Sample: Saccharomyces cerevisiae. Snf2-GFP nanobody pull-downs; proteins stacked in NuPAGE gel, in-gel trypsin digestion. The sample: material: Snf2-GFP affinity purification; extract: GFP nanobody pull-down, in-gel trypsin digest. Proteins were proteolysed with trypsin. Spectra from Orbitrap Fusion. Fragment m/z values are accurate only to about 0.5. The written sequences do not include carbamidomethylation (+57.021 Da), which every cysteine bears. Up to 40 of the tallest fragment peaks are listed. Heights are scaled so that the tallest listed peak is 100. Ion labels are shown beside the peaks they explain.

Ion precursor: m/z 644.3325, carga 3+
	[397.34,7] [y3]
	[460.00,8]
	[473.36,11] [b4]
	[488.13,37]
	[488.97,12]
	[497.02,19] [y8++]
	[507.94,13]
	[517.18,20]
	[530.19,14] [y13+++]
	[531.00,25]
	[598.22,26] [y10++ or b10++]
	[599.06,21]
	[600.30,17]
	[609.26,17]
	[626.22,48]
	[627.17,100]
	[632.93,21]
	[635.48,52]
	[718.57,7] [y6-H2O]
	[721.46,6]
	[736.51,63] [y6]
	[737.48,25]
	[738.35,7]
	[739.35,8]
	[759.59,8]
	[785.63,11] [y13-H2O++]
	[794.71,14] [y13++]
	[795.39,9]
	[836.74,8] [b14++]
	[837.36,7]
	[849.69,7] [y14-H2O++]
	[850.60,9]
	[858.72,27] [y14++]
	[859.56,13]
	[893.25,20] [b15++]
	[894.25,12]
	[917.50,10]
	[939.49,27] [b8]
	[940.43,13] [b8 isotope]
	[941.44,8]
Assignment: SQKEEISDQKPIEHIK + a sodium ion in place of a proton (+21.982 Da) (site open) [strong, 90%]
Organism: Saccharomyces cerevisiae